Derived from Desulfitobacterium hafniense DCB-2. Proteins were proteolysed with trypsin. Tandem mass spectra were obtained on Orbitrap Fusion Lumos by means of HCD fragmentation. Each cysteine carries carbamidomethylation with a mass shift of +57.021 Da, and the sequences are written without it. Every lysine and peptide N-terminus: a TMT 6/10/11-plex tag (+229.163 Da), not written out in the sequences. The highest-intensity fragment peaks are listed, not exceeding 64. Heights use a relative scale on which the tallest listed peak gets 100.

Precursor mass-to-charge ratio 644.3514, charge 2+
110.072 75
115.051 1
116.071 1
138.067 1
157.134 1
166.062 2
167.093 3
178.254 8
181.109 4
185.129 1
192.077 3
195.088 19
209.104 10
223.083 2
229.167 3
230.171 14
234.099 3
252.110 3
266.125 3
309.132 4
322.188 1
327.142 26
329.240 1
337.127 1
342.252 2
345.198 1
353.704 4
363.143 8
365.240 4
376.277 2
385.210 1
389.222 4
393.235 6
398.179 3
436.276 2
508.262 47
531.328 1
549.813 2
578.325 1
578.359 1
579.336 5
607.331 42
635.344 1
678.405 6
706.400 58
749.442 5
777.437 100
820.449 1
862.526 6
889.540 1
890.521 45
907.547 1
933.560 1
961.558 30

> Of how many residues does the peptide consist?
The peptide has 11 residues.

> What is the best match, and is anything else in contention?
YDVVALAHGGG (prob. 99%)

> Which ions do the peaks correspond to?
327.14 = y(4); 398.18 = y(5); 393.24 = b(1); 508.26 = b(2); 607.33 = b(3); 706.40 = b(4); 777.44 = b(5); 890.52 = b(6); 961.56 = b(7); 549.81 = b(8) 2+; 578.33 = b(9) 2+; 115.05 = y(2)-H2O; 309.13 = y(4)-H2O; 365.24 = a(1); 579.34 = a(3); 678.41 = a(4); 749.44 = a(5); 862.53 = a(6); 933.56 = a(7); 635.34 = precursor-H2O 2+; 157.13 = internal AL-CO; 167.09 = internal HG-CO; 181.11 = internal AH-CO; 185.13 = internal AL; 195.09 = internal HG; 209.10 = internal AH; 252.11 = internal HGG; 266.13 = internal AHG; 322.19 = internal LAH; 385.21 = internal DVVA; 110.07 = Imm-H; 230.17 = tag ion

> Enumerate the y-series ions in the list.
y4 and y5.